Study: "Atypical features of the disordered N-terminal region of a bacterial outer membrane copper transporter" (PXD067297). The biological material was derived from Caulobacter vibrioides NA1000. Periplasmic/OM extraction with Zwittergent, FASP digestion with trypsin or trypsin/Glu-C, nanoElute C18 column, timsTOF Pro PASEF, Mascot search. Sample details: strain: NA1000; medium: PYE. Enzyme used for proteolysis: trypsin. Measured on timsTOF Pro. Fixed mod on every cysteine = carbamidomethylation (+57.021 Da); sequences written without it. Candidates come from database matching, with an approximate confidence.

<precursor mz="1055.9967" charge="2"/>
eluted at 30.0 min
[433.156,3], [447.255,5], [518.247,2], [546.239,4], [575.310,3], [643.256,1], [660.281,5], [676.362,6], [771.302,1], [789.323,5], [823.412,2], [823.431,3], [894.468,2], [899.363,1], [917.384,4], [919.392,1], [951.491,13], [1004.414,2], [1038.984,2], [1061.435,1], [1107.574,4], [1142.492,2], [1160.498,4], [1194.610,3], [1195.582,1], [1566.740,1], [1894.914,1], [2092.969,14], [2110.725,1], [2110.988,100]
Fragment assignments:
m/z 447.255: y5
m/z 575.310: y6
m/z 676.362: y7
m/z 823.431: y8
m/z 894.468: y9
m/z 951.491: y10
m/z 1107.574: y12
m/z 1194.610: y13
m/z 1894.914: y19
m/z 433.156: b4
m/z 546.239: b5
m/z 660.281: b6
m/z 789.323: b7
m/z 917.384: b8
m/z 1004.414: b9
m/z 1061.435: b10
m/z 1160.498: b11
m/z 643.256: b6-NH3
m/z 899.363: b8-H2O
m/z 1142.492: b11-H2O
m/z 518.247: a5
m/z 2110.988: p
Best match: TDTDINEQSGVGAFTQGGVSK - near certain
PTMs: none
Elemental formula: C87H139N25O36
Calculated monoisotopic mass: 2109.9815 Da
Error: -1.2 ppm
Backbone bonds with an ion: 14 of 20
Species: Caulobacter vibrioides
Observed mass: 2109.979 Da
Order not fixed by the main ion series: T1-D2, T3-D4, G17-K21